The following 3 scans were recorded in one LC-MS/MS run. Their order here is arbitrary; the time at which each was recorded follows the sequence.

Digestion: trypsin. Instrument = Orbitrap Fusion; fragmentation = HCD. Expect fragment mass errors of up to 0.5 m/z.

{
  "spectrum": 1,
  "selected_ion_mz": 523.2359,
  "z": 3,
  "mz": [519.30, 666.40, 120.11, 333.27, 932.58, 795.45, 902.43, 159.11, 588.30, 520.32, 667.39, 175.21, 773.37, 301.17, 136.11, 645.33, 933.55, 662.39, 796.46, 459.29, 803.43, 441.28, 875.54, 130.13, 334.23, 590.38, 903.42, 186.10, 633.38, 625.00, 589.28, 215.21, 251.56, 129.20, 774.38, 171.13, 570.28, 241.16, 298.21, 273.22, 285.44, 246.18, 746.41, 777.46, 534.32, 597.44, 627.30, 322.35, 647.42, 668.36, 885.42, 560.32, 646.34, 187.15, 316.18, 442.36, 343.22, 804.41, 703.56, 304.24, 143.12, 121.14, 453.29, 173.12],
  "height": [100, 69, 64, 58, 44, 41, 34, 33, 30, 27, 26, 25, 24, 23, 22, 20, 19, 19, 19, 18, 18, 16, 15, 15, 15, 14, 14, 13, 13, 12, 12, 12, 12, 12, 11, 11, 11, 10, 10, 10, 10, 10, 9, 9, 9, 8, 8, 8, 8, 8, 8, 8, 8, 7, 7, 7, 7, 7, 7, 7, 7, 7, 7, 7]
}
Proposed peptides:
1) HYGTEGQEFWSAR (99%)
Annotated peaks:
ion	m/z
imm. F	120.11
imm. Y	136.11
imm. W	159.11
y1+	175.21
y2+	246.18
a2+	273.22
b2+	301.17
y3-NH3+	316.18
y3+	333.27
b4-H2O+	441.28
y7-H2O++	453.29
b4+	459.29
y4+	519.30
y4+ 13C	520.32
a5+	560.32
b5-H2O+	570.28
b5+	588.30
b5+ 13C	589.28
b6-H2O+	627.30
b6+	645.33
b6+ 13C	646.34
y5+	666.40
y5+ 13C	667.39
b7+	773.37
b7+ 13C	774.38
y6-H2O+	777.46
y6+	795.45
y6+ 13C	796.46
b8-NH3+	885.42
b8+	902.43
b8+ 13C	903.42
RT: 50.9 min

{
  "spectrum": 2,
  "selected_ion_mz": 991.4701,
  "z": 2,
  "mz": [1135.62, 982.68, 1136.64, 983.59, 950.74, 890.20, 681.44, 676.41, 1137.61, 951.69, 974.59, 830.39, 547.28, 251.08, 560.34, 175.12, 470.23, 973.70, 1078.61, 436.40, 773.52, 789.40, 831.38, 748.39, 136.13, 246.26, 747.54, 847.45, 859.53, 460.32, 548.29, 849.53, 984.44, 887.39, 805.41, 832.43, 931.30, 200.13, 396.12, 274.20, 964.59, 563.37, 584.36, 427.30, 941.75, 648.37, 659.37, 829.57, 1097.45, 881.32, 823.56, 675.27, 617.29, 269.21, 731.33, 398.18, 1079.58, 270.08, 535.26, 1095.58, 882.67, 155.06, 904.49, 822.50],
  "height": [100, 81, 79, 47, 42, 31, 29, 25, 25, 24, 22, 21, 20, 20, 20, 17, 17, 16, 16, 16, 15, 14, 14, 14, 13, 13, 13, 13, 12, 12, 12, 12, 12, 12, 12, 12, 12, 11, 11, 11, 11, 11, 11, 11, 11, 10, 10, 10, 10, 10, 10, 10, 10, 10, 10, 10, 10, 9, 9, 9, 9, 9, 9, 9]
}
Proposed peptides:
1) QASEAM[+15.9949]NVGSTTLESWVR (99%)
Annotated peaks:
ion	m/z
y1+	175.12
b2+	200.13
b3-H2O+	269.21
y2+	274.20
b4-H2O+	398.18
y3+	460.32
b5-NH3+	470.23
y4+	547.28
b6-NH3+	617.29
y5-NH3+	659.37
y5+	676.41
b7-NH3+	731.33
b7+ or y13++	748.39
y6+	789.40
b8-NH3+	830.39
b8-NH3+ 13C	831.38
b8+	847.45
b9-NH3+	887.39
b9+	904.49
p-H2O++	982.68
y9+	1078.61
y9+ 13C	1079.58
y10+	1135.62
y10+ 13C	1136.64
RT: 79.4 min

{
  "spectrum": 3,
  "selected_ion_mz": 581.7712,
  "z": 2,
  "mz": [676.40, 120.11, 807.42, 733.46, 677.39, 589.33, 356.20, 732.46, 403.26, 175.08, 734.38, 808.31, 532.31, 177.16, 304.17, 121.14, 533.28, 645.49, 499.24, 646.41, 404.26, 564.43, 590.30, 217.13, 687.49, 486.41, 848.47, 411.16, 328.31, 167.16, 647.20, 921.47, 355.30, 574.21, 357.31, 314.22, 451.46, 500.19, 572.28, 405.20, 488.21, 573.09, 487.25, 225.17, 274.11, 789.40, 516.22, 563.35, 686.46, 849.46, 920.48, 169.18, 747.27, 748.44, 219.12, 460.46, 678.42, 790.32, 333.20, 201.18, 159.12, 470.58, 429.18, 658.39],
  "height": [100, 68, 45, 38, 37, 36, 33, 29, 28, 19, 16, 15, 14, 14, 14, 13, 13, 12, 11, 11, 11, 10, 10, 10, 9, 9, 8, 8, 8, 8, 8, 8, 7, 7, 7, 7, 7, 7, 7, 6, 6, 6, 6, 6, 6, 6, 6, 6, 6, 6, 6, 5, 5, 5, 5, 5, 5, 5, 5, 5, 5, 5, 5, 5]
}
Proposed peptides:
1) [-17.0265]-QMLMSWVER (99%)
Annotated peaks:
ion	m/z
imm. W	159.12
y1+	175.08
b2-H2O+	225.17
y2+	304.17
a3+	328.31
b3+	356.20
b3+ 13C	357.31
y3+	403.26
b4+	487.25
y4-NH3+	572.28
b5+	574.21
y4+	589.33
y4+ 13C	590.30
y5-H2O+	658.39
y5+	676.40
y5+ 13C	677.39
y6-H2O+	789.40
y6+	807.42
y6+ 13C	808.31
y7+	920.48
RT: 119.6 min